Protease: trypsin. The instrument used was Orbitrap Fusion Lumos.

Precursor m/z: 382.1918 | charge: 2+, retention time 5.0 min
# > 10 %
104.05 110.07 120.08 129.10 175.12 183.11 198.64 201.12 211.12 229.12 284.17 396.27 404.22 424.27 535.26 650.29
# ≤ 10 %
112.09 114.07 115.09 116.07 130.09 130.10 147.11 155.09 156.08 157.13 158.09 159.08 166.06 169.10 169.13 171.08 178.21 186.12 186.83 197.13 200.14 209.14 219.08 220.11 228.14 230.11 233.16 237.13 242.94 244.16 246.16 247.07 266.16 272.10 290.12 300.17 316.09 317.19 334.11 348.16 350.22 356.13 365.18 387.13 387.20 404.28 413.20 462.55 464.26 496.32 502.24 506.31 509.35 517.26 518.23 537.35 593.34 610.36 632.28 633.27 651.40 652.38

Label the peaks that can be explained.
104.05  imm(M)
112.09  imm(R-NH3)
158.09  y1-NH3
159.08  SA internal
175.12  y1
201.12  a2
219.08  MS internal
228.14  y2-H2O
230.11  SAA internal
246.16  y2
247.07  DM internal
272.10  MSA-H2O internal
290.12  MSA internal
300.17  y3-NH3
316.09  DMS-H2O internal
317.19  y3
334.11  DMS internal
387.20  y4-NH3
404.22  y4
517.26  y5-H2O
535.26  y5
632.28  y6-H2O
633.27  y6-NH3
650.29  y6

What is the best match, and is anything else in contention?
IDMSAAR
Match probability: 99%

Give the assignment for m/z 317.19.
The peak at m/z 317.19 is the ion y3, which here means the last 3 residues (AAR), charge 1+.

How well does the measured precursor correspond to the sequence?
Calculation gives m/z 382.1920, hence an error of -0.5 ppm.

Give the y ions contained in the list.
y1, y2, y3, y4, y5 and y6.